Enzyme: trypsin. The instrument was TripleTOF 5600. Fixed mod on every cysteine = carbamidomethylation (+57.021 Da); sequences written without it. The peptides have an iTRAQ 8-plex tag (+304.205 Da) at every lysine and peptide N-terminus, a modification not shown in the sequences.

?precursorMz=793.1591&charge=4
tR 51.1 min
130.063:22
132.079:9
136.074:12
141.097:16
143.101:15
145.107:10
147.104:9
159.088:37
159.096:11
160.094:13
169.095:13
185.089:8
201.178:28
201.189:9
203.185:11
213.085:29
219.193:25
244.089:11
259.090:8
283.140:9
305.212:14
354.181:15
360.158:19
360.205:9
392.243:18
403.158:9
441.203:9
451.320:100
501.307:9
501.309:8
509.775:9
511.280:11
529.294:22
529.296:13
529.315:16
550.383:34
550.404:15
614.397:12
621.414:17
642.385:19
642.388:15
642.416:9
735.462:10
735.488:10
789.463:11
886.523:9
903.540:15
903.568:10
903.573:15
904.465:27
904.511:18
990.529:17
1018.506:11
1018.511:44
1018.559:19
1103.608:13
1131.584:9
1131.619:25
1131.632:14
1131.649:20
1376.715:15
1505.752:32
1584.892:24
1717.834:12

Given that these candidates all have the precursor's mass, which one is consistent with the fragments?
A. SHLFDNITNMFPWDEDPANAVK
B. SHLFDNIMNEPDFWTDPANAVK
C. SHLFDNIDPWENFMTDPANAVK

B. Compare the matched b and y ions: 13 for A, 16 for B and 13 for C.

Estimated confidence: 0.99
Identified fragments:
internal-PAN: 283.14
whole tag: 305.21
internal-PANA: 354.18
internal-PDF: 360.16
b1: 392.24
y1: 451.32
a2: 501.31
b6(2+): 509.78
b2: 529.30
y2: 550.38
a3: 614.40
y3: 621.41
b3: 642.39
y4: 735.46
b4: 789.46
y6-NH3: 886.52
y6: 903.57
b5: 904.47
a6: 990.53
b6: 1018.51
b7: 1131.62
b9: 1376.72
b10: 1505.75
b12: 1717.83